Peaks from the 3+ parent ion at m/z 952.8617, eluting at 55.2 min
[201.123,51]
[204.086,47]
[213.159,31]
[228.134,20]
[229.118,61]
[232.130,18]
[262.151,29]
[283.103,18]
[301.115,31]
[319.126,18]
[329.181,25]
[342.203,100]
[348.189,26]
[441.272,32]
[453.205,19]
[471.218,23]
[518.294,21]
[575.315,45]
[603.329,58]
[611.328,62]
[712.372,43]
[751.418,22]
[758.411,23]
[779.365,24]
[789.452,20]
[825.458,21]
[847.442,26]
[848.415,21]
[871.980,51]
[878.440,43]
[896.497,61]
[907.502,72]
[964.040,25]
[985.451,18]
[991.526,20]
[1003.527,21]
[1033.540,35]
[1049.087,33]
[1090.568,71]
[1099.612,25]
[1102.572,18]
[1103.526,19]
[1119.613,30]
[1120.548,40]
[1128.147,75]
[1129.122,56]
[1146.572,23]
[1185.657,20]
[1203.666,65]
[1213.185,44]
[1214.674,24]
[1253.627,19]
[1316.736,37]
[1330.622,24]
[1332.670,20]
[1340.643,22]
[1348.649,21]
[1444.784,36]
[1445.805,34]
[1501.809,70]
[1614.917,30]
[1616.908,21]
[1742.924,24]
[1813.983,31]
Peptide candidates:
  SSSGLGLGTGLIAGALGGAILGHALTPTHTR, probability 0.99
Elemental formula: C124H210N38O39; Monoisotopic mass: 2855.5617 Da; Mass error: +0.5 ppm; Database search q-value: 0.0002; Protein: BcDNA.GH07269 (Dmel\CG31705, Q9VKG4); Location: 360-390; Species: Drosophila melanogaster; Stretches of unproven order: S1-G4, G6-L7, G10-L11, G14-A15, G18-A19, P27-R31
Explained peaks: 228.134 int GLG, 301.115 b4-H2O, 319.126 b4, 329.181 int GLGT, 471.218 b6-H2O, 611.328 y5, 712.372 y6, 751.418 y15(2+), 825.458 y7, 871.980 y18(2+), 896.497 y8, 907.502 y19(2+), 964.040 y20(2+), 1033.540 y9, 1049.087 y22(2+), 1090.568 y10, 1099.612 y23(2+), 1119.613 y24-NH3(2+), 1128.147 y24(2+), 1185.657 y11-H2O, 1203.666 y11, 1213.185 y26(2+), 1316.736 y12, 1444.784 y14, 1501.809 y15, 1614.917 y16, 1813.983 y19

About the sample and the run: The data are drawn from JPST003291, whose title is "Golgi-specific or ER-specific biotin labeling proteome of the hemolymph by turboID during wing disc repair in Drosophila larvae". The specimen is from Drosophila melanogaster. The sample: material: larval hemolymph; genotype: fat body Mgat2-V5-TurboID (Golgi-targeted); treatment: wing disc ablation. The protease used was trypsin. Acquisition: HCD on Q Exactive.